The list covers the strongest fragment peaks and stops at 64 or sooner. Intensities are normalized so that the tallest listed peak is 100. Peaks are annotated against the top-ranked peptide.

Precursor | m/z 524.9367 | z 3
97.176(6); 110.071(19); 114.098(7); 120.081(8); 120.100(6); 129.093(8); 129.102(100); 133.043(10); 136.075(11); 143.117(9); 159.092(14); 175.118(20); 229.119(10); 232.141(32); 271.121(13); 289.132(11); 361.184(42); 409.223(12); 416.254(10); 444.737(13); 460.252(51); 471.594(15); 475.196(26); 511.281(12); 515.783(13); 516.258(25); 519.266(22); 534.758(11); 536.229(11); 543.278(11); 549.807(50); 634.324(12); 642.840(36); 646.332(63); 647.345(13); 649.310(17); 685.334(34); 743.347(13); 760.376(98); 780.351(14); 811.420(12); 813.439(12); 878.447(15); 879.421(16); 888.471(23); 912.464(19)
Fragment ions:
y1 +R 175.118
y2 +G 232.141
y3 +E 361.184
y4 +V 460.252
y5 +W 646.332
y6 +N 760.376
y7 +K 888.471
y7++ 444.737
y9++ +PL 549.807
y11++ +GE 642.840
y12+++ +K 471.594
b2 +C[Carbamidomethyl]K 289.132
b4 +GE 475.196
b6 +PL 685.334
b7 +K 813.439
y6-NH3 743.347
y11-NH3++ 634.324
b2-H2O 271.121
a1 133.043
p-NH3+++ 519.266
internal-VE 229.119
imm. W 159.092
Sequence: C[Carbamidomethyl]KGEPLKNWVEGR, 99%
Modified residues: carbamidomethylation on C1
Precursor mass error: +0.3 ppm
Intensity explained: 62%
Bonds covered: 10 of 12
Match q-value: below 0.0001
Observed mass: 1571.788 Da
Residues the ladder does not order: G3-E4, P5-L6

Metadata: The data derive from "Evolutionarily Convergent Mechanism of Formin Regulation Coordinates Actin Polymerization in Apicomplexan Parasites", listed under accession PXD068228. Sample: Toxoplasma gondii ME49. Conditions of this sample: strain: ME49; extract: in-gel tryptic digest. Peptides were produced with trypsin as the protease. Acquired on Orbitrap Eclipse.